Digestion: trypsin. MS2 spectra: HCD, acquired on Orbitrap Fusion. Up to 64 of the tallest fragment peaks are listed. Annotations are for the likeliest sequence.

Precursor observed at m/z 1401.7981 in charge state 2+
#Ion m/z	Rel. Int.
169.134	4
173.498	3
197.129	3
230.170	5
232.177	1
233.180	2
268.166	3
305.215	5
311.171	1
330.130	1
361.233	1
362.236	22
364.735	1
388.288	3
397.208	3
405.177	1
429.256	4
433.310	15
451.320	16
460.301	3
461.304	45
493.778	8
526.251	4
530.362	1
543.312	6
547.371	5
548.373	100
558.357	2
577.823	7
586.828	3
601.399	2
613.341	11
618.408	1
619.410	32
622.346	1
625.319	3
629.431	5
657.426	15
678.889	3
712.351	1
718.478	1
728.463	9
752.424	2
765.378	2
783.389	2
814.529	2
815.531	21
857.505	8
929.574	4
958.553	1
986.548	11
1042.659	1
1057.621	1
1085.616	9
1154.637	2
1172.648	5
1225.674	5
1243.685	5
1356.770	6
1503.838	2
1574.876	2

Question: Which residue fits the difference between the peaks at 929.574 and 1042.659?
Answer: The two peaks differ by 113.085; this matches leucine or isoleucine (L/I), residue mass 113.084.

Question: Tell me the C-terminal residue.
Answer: Lysine, i.e. K.

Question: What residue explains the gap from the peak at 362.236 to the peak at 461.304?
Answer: The interval measures 99.068 and matches valine (V), residue mass 99.068.

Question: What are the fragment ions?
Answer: 451.320 = y1, 548.373 = y2, 619.410 = y3, 718.478 = y4, 815.531 = y5, 929.574 = y6, 1042.659 = y7, 362.236 = b1, 461.304 = b2, 558.357 = b3, 657.426 = b4, 728.463 = b5, 857.505 = b6, 986.548 = b7, 1085.616 = b8, 1172.648 = b9, 1243.685 = b10, 1356.770 = b11, 1503.838 = b12, 1574.876 = b13, 601.399 = y3-H2O, 1154.637 = b9-H2O, 1225.674 = b10-H2O, 433.310 = a2, 530.362 = a3, 629.431 = a4, 958.553 = a7, 1057.621 = a8, 169.134 = internal-VP-CO, 197.129 = internal-VP, 268.166 = internal-PVA, 311.171 = internal-NPV, 330.130 = internal-AEE, 397.208 = internal-PVAE, 405.177 = internal-FAGE, 526.251 = internal-PVAEE, 625.319 = internal-PVAEEV, 305.215 = intact tag

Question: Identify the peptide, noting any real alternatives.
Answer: (tmtpro)-GVPVAEEVSALFAGELNPVAPK(tmtpro) (firm, 99%)

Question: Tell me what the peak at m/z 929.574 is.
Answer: For m/z 929.574, the assignment is y6: the last 6 residues (NPVAPK), charge 1+.

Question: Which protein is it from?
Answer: AP-3 complex subunit delta-1 (Ap3d1, F7F0K5), residues 589 to 610.

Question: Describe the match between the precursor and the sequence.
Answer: The mass error is -0.3 ppm, as the calculated m/z is 1401.7985.

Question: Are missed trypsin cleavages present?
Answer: No missed sites.